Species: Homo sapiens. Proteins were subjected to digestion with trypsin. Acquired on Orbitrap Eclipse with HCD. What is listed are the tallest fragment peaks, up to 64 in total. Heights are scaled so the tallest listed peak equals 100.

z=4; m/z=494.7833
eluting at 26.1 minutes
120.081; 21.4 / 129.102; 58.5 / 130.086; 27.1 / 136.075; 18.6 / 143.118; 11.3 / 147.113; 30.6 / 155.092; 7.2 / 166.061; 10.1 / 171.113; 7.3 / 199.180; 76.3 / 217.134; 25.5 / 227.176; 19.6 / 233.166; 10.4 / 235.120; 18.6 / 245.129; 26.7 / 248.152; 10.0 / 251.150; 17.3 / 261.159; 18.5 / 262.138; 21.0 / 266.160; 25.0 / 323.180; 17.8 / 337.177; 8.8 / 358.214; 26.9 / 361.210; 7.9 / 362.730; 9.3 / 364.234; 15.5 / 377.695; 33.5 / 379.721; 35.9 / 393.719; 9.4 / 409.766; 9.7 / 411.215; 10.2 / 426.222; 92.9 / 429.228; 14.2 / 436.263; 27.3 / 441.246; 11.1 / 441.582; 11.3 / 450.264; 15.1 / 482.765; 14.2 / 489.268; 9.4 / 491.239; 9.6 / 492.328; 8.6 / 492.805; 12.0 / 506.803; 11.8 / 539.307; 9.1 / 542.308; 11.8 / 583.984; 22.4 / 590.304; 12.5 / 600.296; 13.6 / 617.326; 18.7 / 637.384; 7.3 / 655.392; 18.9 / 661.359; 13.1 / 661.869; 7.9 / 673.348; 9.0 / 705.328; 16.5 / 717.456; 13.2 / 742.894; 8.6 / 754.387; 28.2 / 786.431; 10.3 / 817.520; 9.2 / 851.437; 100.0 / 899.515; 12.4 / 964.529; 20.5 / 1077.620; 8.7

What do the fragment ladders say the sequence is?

The precursor has m/z 494.7833 and charge 4+, which gives a neutral mass of 1975.104 Da.

From a start of water plus a proton (19.018), the y ions read from the C-terminal end:
y1 147.113: +128.095 = K
y2 262.138: +115.025 = D
y3 361.210: +99.072 = V
y4 489.268: +128.058 = Q
y5 617.326: +128.058 = Q
y6 754.387: +137.061 = H
y7 851.437: +97.050 = P
y8 964.529: +113.092 = L/I
y9 1077.620: +113.091 = L/I
From the last y ion to the intact peptide (MH+): 898.49 = a gap, not read here

b ions: N-terminus first, starting mass one proton (1.007):
b2 227.176: +226.169 = possibly L/I + L/I
b3 364.234: +137.058 = H
b4 492.328: +128.094 = K
b5 655.392: +163.064 = Y
b7 899.515: +244.123 = maybe F + P, or L/I + M; order not shown

What the steps support is [226.169]HKY[244.123]LLPHQQVDK; they leave the rest open. Any L could be I.

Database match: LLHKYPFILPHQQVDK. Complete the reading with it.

226.169 = LL (calculated 226.168)
244.123 = PF (calculated 244.121)
Calculated mass 1975.104 Da; observed 1975.104 Da.

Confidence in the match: firm
Identified fragments: imm. F 120.081, y1-H2O+ 129.102, y1-NH3+ 130.086, imm. Y 136.075, y1+ 147.113, a2+ 199.180, internal PF-CO 217.134, b2+ 227.176, internal FI-CO 233.166, internal PH 235.120, internal PF 245.129, internal LH 251.150, internal FI 261.159, y2+ 262.138, internal HK 266.160, internal PFI 358.214, y3+ 361.210, b3+ 364.234, y6++ 377.695, y7++ 426.222, internal HKY 429.228, y11+++ 441.246, y11+++ 13C 441.582, b7++ 450.264, y8++ 482.765, y4+ 489.268, internal PHQQ 491.239, b4+ 492.328, b8++ 506.803, y9++ 539.307, internal LHKY 542.308, y14+++ 583.984, internal PHQQV 590.304, y5-NH3+ 600.296, y5+ 617.326, b5-H2O+ 637.384, b5+ 655.392, y11++ 661.359, internal PHQQVD 705.328, y12++ 742.894, y6+ 754.387, y7+ 851.437, b7+ 899.515, y8+ 964.529, y9+ 1077.620